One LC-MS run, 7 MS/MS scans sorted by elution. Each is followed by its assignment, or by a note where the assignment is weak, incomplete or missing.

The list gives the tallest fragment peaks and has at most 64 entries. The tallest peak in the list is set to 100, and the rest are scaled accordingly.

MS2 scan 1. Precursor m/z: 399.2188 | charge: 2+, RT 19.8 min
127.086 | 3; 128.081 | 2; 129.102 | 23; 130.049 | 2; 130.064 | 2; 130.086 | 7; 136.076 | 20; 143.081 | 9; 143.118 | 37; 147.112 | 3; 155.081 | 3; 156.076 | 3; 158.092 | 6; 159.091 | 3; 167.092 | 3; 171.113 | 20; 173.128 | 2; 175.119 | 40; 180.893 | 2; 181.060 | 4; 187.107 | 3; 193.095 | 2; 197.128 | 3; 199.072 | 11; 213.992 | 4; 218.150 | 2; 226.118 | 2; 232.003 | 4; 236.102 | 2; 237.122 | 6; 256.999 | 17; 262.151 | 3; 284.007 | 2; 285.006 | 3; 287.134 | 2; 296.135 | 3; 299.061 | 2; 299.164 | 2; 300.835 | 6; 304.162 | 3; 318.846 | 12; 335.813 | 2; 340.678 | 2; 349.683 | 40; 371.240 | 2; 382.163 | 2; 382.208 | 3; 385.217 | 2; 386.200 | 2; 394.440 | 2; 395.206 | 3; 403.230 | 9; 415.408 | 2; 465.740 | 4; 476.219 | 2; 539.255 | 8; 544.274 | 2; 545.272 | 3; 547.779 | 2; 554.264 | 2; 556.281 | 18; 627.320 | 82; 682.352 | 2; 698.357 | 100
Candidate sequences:
#1 LGAH(+15.99)LDR: moderate
#2 GLHSLDR: very weak
More than one sequence is compatible with the scan.
Peak identities, assuming the first: 143.118 -> a2 | 158.092 -> y1-NH3 | 171.113 -> b2 | 175.119 -> y1 | 385.217 -> y3-H2O | 386.200 -> y3-NH3 | 395.206 -> b4 | 403.230 -> y3 | 539.255 -> y4-NH3 | 556.281 -> y4 | 627.320 -> y5

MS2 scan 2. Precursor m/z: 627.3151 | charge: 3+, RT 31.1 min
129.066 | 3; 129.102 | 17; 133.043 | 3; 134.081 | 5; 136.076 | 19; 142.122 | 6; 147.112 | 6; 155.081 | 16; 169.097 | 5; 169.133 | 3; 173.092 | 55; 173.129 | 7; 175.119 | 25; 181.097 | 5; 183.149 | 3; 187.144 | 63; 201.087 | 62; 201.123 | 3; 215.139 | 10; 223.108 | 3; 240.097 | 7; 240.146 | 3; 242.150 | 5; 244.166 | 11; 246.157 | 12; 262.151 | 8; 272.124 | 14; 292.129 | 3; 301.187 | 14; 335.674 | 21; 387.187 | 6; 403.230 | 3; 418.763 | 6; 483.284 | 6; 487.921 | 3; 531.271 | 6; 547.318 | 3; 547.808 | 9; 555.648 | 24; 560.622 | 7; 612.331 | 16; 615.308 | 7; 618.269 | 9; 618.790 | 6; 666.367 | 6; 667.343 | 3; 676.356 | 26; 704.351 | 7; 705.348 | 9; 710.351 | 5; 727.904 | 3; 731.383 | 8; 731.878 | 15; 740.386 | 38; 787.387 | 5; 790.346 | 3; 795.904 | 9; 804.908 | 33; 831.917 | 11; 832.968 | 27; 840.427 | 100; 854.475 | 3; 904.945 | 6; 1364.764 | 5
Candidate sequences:
#1 AEAEQQQ(+0.98)Q(+0.98)ERAHLLAR: strong
Peak identities: 173.092 -> a2 | 175.119 -> y1 | 201.087 -> b2 | 246.157 -> y2 | 272.124 -> b3 | 418.763 -> y7 2+ | 483.284 -> y8 2+ | 547.808 -> y9 2+ | 560.622 -> y14 3+ | 612.331 -> y10 2+ | 676.356 -> y11 2+ | 731.383 -> y12-H2O 2+ | 731.878 -> y12-NH3 2+ | 740.386 -> y12 2+ | 795.904 -> y13-H2O 2+ | 804.908 -> y13 2+ | 831.917 -> y14-NH3 2+ | 840.427 -> y14 2+ | 904.945 -> y15 2+

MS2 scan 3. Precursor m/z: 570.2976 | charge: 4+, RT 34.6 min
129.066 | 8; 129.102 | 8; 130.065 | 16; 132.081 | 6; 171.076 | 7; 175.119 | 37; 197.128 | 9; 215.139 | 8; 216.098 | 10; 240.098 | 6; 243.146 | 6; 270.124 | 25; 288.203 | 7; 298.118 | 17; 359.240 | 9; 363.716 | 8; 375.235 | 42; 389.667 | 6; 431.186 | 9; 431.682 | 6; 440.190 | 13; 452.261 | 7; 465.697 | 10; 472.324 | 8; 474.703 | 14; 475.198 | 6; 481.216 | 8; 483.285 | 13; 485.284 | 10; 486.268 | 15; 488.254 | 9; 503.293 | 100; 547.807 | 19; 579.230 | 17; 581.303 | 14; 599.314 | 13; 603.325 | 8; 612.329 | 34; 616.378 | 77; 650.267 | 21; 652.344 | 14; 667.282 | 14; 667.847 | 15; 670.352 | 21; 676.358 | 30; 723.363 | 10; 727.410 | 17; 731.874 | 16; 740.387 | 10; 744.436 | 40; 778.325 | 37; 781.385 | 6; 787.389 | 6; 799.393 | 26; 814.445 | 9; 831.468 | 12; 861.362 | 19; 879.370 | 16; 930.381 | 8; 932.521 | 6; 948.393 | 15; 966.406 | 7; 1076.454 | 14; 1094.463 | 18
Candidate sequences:
#1 EIRAEAEQQQ(+0.98)Q(+0.98)ERAHLLAR: strong
Peak identities: 175.119 -> y1 | 215.139 -> a2 | 359.240 -> y3 | 452.261 -> b4-H2O | 472.324 -> y4 | 483.285 -> y8 2+ | 547.807 -> y9 2+ | 581.303 -> b5-H2O | 599.314 -> b5 | 603.325 -> y10-H2O 2+ | 612.329 -> y10 2+ | 652.344 -> b6-H2O | 667.847 -> y11-NH3 2+ | 670.352 -> b6 | 676.358 -> y11 2+ | 731.874 -> y12-NH3 2+ | 740.387 -> y12 2+ | 781.385 -> b7-H2O | 799.393 -> b7

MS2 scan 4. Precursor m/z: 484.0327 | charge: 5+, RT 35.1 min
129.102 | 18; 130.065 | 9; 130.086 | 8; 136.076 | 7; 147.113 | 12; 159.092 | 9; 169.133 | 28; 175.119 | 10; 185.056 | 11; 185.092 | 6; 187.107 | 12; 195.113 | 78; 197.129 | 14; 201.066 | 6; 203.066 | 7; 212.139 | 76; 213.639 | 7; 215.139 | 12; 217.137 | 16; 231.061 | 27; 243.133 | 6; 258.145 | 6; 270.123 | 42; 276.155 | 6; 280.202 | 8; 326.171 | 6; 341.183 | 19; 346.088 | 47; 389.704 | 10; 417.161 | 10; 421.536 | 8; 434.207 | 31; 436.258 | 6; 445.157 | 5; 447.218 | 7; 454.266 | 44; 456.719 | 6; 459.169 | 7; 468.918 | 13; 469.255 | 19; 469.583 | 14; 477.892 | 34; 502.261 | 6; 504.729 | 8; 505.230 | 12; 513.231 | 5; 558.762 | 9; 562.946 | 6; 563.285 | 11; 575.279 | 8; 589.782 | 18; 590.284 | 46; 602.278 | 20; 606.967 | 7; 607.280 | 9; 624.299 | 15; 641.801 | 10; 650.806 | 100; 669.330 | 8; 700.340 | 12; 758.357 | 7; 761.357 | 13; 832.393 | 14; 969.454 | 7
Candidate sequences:
#1 KMEIIDD(+57.02)DVPSFHAHGYQEK: very weak
#2 KMEIID(+57.02)DDVPSFHAHGYQEK: very weak
#3 KMEIIDDD(+57.02)VPSFHAHGYQEK: very weak
#4 (+57.02)-KMEIIDDDVPSFHAHGYQEK: very weak
The doubt is over which residue is modified.
Peak identities, assuming the first: 129.102 -> y1-H2O | 130.086 -> y1-NH3 | 136.076 -> immonium Y | 147.113 -> y1 | 258.145 -> y2-H2O | 276.155 -> y2 | 434.207 -> y11 3+ | 558.762 -> b9 2+ | 602.278 -> y10 2+ | 624.299 -> y5 | 641.801 -> b11-H2O 2+ | 650.806 -> b11 2+ | 700.340 -> y12 2+ | 761.357 -> y6 | 832.393 -> y7 | 969.454 -> y8

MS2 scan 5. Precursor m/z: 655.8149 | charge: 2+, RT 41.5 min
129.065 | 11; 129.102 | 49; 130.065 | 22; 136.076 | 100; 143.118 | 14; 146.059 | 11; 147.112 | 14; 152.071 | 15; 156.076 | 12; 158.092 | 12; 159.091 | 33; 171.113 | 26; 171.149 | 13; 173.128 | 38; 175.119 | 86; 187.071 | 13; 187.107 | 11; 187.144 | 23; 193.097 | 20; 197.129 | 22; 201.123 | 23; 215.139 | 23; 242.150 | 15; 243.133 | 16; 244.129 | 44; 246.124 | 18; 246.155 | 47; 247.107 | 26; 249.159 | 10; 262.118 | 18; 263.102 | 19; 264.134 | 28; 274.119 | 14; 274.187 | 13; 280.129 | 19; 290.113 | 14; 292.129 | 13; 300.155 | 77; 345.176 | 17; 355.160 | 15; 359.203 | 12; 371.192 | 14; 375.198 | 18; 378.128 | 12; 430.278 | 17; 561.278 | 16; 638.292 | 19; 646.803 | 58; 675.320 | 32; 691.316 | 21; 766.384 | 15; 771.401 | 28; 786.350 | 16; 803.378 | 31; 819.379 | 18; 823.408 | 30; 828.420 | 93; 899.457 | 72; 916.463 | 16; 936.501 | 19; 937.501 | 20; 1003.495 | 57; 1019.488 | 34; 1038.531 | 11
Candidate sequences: no reliable match

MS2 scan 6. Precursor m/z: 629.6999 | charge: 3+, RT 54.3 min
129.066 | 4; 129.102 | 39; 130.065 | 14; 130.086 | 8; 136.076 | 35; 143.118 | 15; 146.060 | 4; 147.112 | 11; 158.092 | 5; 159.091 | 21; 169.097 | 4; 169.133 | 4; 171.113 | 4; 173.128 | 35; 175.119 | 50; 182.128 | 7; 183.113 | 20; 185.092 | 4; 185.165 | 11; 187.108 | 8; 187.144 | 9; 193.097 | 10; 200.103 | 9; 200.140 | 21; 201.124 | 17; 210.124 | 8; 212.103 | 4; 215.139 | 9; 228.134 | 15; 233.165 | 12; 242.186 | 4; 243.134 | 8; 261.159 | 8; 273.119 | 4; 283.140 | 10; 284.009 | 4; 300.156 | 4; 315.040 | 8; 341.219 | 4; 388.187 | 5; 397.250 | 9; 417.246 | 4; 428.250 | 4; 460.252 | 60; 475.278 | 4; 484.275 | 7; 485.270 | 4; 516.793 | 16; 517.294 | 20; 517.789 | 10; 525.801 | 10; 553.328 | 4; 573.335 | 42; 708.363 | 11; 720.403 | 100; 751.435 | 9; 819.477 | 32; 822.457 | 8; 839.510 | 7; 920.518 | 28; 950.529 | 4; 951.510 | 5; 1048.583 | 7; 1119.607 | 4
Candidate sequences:
#1 QVLKEGIAQTVFLGLN(+0.98)R: very strong
Peak identities: 143.118 -> int GI-CO | 158.092 -> y1-NH3 | 171.113 -> int GI | 173.128 -> int TV-CO | 175.119 -> y1 | 183.113 -> int TV-H2O | 200.103 -> int AQ | 200.140 -> a2 | 201.124 -> int TV | 210.124 -> b2-H2O | 228.134 -> b2 | 233.165 -> int FL-CO | 242.186 -> int LK | 261.159 -> int FL | 273.119 -> y2-NH3 | 300.156 -> int EGI | 341.219 -> b3 | 428.250 -> int LKEG | 460.252 -> y4 | 475.278 -> b9-H2O 2+ | 484.275 -> b9 2+ | 525.801 -> b10-H2O 2+ | 573.335 -> y5 | 720.403 -> y6 | 751.435 -> b7-NH3 | 819.477 -> y7 | 839.510 -> b8 | 920.518 -> y8 | 950.529 -> b9-NH3 | 1048.583 -> y9 | 1119.607 -> y10

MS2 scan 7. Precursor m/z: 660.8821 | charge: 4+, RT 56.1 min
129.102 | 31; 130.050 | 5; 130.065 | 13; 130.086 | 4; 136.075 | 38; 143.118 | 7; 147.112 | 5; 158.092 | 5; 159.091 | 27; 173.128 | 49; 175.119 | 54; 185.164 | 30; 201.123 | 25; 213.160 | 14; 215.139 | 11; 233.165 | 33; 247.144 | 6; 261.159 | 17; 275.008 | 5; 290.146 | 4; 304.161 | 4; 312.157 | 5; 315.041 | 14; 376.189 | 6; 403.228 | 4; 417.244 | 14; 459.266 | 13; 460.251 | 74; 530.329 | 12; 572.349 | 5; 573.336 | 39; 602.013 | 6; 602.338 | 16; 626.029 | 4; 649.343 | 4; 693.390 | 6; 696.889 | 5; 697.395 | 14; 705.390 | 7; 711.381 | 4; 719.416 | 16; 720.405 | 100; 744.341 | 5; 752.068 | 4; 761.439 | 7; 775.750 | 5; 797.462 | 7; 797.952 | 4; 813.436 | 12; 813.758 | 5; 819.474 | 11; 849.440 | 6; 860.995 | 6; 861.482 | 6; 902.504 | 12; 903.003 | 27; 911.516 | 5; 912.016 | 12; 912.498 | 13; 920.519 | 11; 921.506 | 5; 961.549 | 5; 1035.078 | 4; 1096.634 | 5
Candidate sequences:
#1 LFDIHKQVLKEGIAQTVFLGLN(+0.98)R: very strong
Peak identities: 158.092 -> y1-NH3 | 173.128 -> int TV-CO | 175.119 -> y1 | 185.164 -> int VL-CO | 201.123 -> int TV | 213.160 -> int VL | 233.165 -> a2 | 247.144 -> int VF | 261.159 -> b2 | 290.146 -> y2 | 376.189 -> b3 | 403.228 -> y3 | 460.251 -> y4 | 573.336 -> y5 | 720.405 -> y6 | 761.439 -> b13 2+ | 819.474 -> y7 | 860.995 -> b15 2+ | 902.504 -> y8-H2O | 903.003 -> b16-NH3 2+ | 911.516 -> b16 2+ | 920.519 -> y8

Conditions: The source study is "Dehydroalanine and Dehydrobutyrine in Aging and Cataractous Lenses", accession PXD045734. Biological source: Homo sapiens. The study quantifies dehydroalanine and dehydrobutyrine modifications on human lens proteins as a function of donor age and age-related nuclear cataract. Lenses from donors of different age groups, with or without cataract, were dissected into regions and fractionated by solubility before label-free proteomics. Recorded for this sample: material: lens fiber cells; extract: urea-insoluble fraction; lens region: outer nucleus. Digestion protease: trypsin. Fragment spectra were generated by HCD and measured on Q Exactive.